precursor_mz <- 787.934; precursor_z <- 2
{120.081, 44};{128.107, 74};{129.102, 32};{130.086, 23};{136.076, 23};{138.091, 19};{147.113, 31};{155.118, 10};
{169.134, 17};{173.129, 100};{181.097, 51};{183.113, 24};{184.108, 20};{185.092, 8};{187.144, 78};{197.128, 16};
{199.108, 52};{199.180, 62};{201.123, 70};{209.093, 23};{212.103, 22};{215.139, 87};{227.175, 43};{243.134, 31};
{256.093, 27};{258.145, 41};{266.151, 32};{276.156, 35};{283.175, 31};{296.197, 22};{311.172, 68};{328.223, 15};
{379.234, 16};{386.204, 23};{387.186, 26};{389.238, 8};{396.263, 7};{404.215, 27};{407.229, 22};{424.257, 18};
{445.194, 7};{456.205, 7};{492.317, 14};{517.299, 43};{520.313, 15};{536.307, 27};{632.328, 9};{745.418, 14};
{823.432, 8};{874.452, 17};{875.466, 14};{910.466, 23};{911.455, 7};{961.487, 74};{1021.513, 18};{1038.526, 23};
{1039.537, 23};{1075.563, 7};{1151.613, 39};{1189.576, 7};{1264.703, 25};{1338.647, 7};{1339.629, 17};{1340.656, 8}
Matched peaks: y1 147.11, y2 276.16, y3 389.24, y4 536.31, y6 823.43, y7 910.47, y8 1038.53, y9 1151.61, y10 1264.70, b2 212.10, b3 311.17, b4 424.26, y1-18 129.10, y1-17 130.09, y2-18 258.15, a2 184.11, a3 283.18, a4 396.26, immonium F 120.08, y7 13C 911.46, y8 13C 1039.54
Possible identities:
* (cam)-GPVLLQSTWFLEK (more likely than not)

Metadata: Sample conditions: organism: Helicobacter pylori. The protein sample was treated with trypsin for digestion.